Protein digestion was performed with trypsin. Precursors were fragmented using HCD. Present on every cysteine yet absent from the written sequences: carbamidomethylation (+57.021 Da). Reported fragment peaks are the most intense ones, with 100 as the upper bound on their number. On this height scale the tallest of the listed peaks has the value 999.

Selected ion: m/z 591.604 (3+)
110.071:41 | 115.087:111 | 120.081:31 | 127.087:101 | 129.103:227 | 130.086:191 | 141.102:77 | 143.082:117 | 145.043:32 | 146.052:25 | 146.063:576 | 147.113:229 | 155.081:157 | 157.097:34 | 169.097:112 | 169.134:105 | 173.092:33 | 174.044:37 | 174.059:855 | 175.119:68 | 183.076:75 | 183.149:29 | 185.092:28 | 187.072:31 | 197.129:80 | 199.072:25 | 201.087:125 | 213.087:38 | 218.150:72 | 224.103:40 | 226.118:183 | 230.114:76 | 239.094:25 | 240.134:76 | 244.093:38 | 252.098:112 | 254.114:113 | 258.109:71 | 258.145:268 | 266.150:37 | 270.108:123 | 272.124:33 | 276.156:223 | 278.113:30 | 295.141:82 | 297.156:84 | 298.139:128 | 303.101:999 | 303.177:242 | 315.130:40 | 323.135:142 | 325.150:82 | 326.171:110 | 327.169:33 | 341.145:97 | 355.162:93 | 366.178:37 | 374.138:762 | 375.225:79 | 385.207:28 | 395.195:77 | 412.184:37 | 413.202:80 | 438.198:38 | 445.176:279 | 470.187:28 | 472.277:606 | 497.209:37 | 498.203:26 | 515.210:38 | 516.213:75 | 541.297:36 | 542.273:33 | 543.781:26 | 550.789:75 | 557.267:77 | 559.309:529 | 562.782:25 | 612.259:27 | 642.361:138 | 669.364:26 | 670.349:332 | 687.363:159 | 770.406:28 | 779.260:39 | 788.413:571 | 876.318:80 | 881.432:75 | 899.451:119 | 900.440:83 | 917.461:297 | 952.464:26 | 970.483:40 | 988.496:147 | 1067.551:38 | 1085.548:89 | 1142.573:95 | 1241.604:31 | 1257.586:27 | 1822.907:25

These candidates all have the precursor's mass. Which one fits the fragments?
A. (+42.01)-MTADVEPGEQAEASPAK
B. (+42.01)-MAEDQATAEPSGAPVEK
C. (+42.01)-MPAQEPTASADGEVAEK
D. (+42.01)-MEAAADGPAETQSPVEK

Option: D; peptide: (+42.01)-MEAAADGPAETQSPVEK. The counts of b and y ions that match are 3 for A, 8 for B, 3 for C and 17 for D.

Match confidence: very strong
Peak labels:
| m/z | ion |
|---|---|
| 115.09 | internal AA-CO |
| 127.09 | internal GP-CO |
| 129.10 | y1-H2O |
| 130.09 | y1-NH3 |
| 141.10 | internal PA-CO |
| 143.08 | internal AA |
| 146.06 | a1 |
| 147.11 | y1 |
| 155.08 | internal GP |
| 157.10 | internal SP-CO |
| 169.10 | internal PA |
| 169.13 | internal PV-CO |
| 173.09 | internal EA-CO |
| 174.06 | b1 |
| 183.08 | internal EA-H2O |
| 185.09 | internal SP |
| 187.07 | internal AD |
| 197.13 | internal PV |
| 201.09 | internal EA |
| 226.12 | internal GPA |
| 230.11 | internal TQ |
| 244.09 | internal ADG |
| 254.11 | internal EAA-H2O |
| 258.11 | internal AAD |
| 258.15 | y2-H2O |
| 270.11 | internal DGP |
| 272.12 | internal EAA |
| 276.16 | y2 |
| 298.14 | internal PAE |
| 303.10 | b2 |
| 315.13 | internal AADG |
| 326.17 | internal PVE |
| 341.15 | internal ADGP |
| 355.16 | internal GPAE |
| 374.14 | b3 |
| 375.23 | y3 |
| 413.20 | internal SPVE |
| 445.18 | b4 |
| 472.28 | y4 |
| 498.20 | b5-H2O |
| 516.21 | b5 |
| 541.30 | y5-H2O |
| 559.31 | y5 |
| 562.78 | y11-H2O(2+) |
| 669.36 | y6-H2O |
| 687.36 | y6 |
| 770.41 | y7-H2O |
| 788.41 | y7 |
| 899.45 | y8-H2O |
| 900.44 | y8-NH3 |
| 917.46 | y8 |
| 970.48 | y9-H2O |
| 988.50 | y9 |
| 1085.55 | y10 |
| 1142.57 | y11 |
| 1257.59 | y12 |